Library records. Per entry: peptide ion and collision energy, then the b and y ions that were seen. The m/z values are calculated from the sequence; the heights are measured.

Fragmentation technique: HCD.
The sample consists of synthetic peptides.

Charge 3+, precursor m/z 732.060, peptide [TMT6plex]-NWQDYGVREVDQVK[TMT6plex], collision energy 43
#1 (344.213,9799) <b_1+>
#2 (376.276,9999) <y_1+>
#3 (475.344,2700) <y_2+>
#4 (530.292,2400) <b_2+>
#5 (603.403,3501) <y_3+>
#6 (624.820,300) <b_8++>
#7 (658.351,2300) <b_3+>
#8 (689.341,300) <b_9++>
#9 (711.401,1800) <y_10++>
#10 (718.430,1800) <y_4+>
#11 (773.378,7001) <b_4+>
#12 (796.389,1200) <b_11++>
#13 (817.498,700) <y_5+>
#14 (936.441,900) <b_5+>
#15 (946.541,500) <y_6+>
#16 (993.463,1700) <b_6+>
#17 (1092.531,500) <b_7+>
#18 (1248.632,300) <b_8+>

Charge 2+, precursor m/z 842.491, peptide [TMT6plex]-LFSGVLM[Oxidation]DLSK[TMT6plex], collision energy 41
#1 (343.254,9999) <b_1+>
#2 (376.276,5000) <y_1+>
#3 (463.308,4699) <y_2+>
#4 (490.323,5400) <b_2+>
#5 (576.392,7699) <y_3+>
#6 (577.355,3300) <b_3+>
#7 (634.376,7099) <b_4+>
#8 (691.419,2900) <y_4+>
#9 (733.445,6899) <b_5+>
#10 (838.454,200) <y_5+>
#11 (846.529,3401) <b_6+>
#12 (951.538,200) <y_6+>
#13 (1107.628,100) <y_8+>
#14 (1108.591,300) <b_8+>

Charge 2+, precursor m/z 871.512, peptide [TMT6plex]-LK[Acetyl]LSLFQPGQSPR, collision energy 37
#1 (175.119,2500) <y_1+>
#2 (272.172,3999) <y_2+>
#3 (343.254,9799) <b_1+>
#4 (359.204,1700) <y_3+>
#5 (513.360,9999) <b_2+>
#6 (544.284,400) <y_5+>
#7 (626.444,4199) <b_3+>
#8 (641.337,5097) <y_6+>
#9 (713.476,4099) <b_4+>
#10 (769.395,1000) <y_7+>
#11 (826.560,2800) <b_5+>
#12 (916.464,1600) <y_8+>
#13 (973.628,1700) <b_6+>
#14 (1101.687,1100) <b_7+>
#15 (1116.580,1100) <y_10+>
#16 (1229.664,800) <y_11+>

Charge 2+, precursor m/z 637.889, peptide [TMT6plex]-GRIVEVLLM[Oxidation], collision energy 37
#1 (166.053,3200) <y_1+>
#2 (279.137,1300) <y_2+>
#3 (328.226,200) <b_4++>
#4 (392.748,3999) <b_5++>
#5 (442.282,3999) <b_6++>
#6 (443.293,200) <b_2+>
#7 (498.824,9999) <b_7++>
#8 (555.366,5200) <b_8++>
#9 (556.377,100) <b_3+>
#10 (655.445,200) <b_4+>
#11 (784.488,2600) <b_5+>
#12 (883.556,3000) <b_6+>
#13 (996.640,4699) <b_7+>
#14 (1109.724,800) <b_8+>

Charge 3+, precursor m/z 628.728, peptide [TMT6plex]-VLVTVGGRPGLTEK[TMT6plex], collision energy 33
#1 (329.239,6201) <b_1+>
#2 (376.276,2300) <y_1+>
#3 (437.266,3701) <y_6++>
#4 (442.323,3999) <b_2+>
#5 (505.318,1300) <y_2+>
#6 (506.329,9999) <b_8++>
#7 (541.391,2700) <b_3+>
#8 (543.827,400) <y_8++>
#9 (572.338,1500) <y_9++>
#10 (583.366,400) <b_10++>
#11 (606.366,2199) <y_3+>
#12 (621.872,1000) <y_10++>
#13 (639.908,300) <b_11++>
#14 (642.439,2099) <b_4+>
#15 (672.396,5097) <y_11++>
#16 (719.450,600) <y_4+>
#17 (721.930,4299) <y_12++>
#18 (741.507,1600) <b_5+>
#19 (754.954,800) <b_13++>
#20 (776.472,900) <y_5+>
#21 (778.472,9301) <y_13++>
#22 (798.529,600) <b_6+>
#23 (873.524,6699) <y_6+>

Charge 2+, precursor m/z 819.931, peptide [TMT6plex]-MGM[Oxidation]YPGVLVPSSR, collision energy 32
#1 (175.119,3798) <y_1+>
#2 (262.151,600) <y_2+>
#3 (349.183,300) <y_3+>
#4 (361.211,3100) <b_1+>
#5 (418.232,1700) <b_2+>
#6 (446.236,8100) <y_4+>
#7 (545.304,1700) <y_5+>
#8 (565.268,1999) <b_3+>
#9 (611.318,1800) <y_11++>
#10 (658.388,1500) <y_6+>
#11 (728.331,3100) <b_4+>
#12 (757.457,500) <y_7+>
#13 (814.478,1100) <y_8+>
#14 (882.405,900) <b_6+>
#15 (911.531,9999) <y_9+>
#16 (981.474,1500) <b_7+>
#17 (1074.594,2500) <y_10+>
#18 (1094.558,1700) <b_8+>
#19 (1193.626,1999) <b_9+>
#20 (1278.651,500) <y_12+>
#21 (1464.743,400) <b_12+>

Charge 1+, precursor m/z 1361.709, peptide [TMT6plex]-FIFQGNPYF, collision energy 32
#1 (377.239,4599) <b_1+>
#2 (426.202,1000) <y_3+>
#3 (490.323,5898) <b_2+>
#4 (637.391,4699) <b_3+>
#5 (765.450,5200) <b_4+>
#6 (822.471,4399) <b_5+>
#7 (936.514,9999) <b_6+>
#8 (1033.567,900) <b_7+>
#9 (1196.630,900) <b_8+>

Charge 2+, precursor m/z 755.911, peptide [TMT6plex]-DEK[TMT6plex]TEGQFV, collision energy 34
#1 (118.086,300) <y_1+>
#2 (265.155,1700) <y_2+>
#3 (345.197,3999) <b_1+>
#4 (466.776,1100) <b_4++>
#5 (474.240,1800) <b_2+>
#6 (531.298,5297) <b_5++>
#7 (559.808,3501) <b_6++>
#8 (623.838,9999) <b_7++>
#9 (697.372,2800) <b_8++>
#10 (831.498,200) <b_3+>
#11 (932.545,100) <b_4+>
#12 (1037.583,300) <y_7+>
#13 (1061.588,400) <b_5+>
#14 (1118.609,400) <b_6+>
#15 (1166.625,500) <y_8+>
#16 (1246.668,400) <b_7+>

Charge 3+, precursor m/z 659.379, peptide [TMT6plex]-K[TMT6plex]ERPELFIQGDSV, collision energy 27
#1 (118.086,2250) <y_1+>
#2 (205.118,9499) <y_2+>
#3 (320.145,750) <y_3+>
#4 (358.739,500) <b_2++>
#5 (377.167,500) <y_4+>
#6 (436.790,500) <b_3++>
#7 (505.225,1750) <y_5+>
#8 (549.837,1000) <b_5++>
#9 (606.379,1500) <b_6++>
#10 (618.309,500) <y_6+>
#11 (679.913,5000) <b_7++>
#12 (736.456,8499) <b_8++>
#13 (800.485,9749) <b_9++>
#14 (828.995,3000) <b_10++>
#15 (886.509,9999) <b_11++>
#16 (930.025,3250) <b_12++>

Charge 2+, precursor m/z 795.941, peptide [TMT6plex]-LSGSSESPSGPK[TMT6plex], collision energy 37
#1 (343.254,6498) <b_1+>
#2 (376.276,3701) <y_1+>
#3 (430.286,2099) <b_2+>
#4 (473.328,7797) <y_2+>
#5 (487.308,1300) <b_3+>
#6 (530.350,5200) <y_3+>
#7 (574.340,2199) <b_4+>
#8 (617.382,1899) <y_4+>
#9 (661.372,1800) <b_5+>
#10 (714.435,9999) <y_5+>
#11 (790.414,6000) <b_6+>
#12 (801.467,5000) <y_6+>
#13 (877.446,6401) <b_7+>
#14 (930.509,1400) <y_7+>
#15 (1017.541,1100) <y_8+>
#16 (1061.531,2400) <b_9+>
#17 (1118.553,2400) <b_10+>
#18 (1161.595,1500) <y_10+>
#19 (1248.627,2500) <y_11+>

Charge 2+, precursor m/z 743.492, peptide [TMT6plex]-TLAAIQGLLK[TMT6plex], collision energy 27
#1 (331.218,4499) <b_1+>
#2 (376.276,8998) <y_1+>
#3 (444.302,5898) <b_2+>
#4 (489.360,4799) <y_2+>
#5 (515.339,7402) <b_3+>
#6 (586.376,7597) <b_4+>
#7 (602.444,1800) <y_3+>
#8 (659.465,8598) <y_4+>
#9 (699.460,9999) <b_5+>
#10 (787.524,8598) <y_5+>
#11 (827.519,6201) <b_6+>
#12 (884.540,1200) <b_7+>
#13 (900.608,4499) <y_6+>
#14 (971.645,4299) <y_7+>
#15 (997.624,3000) <b_8+>
#16 (1042.682,3701) <y_8+>
#17 (1110.708,3401) <b_9+>
#18 (1155.766,2199) <y_9+>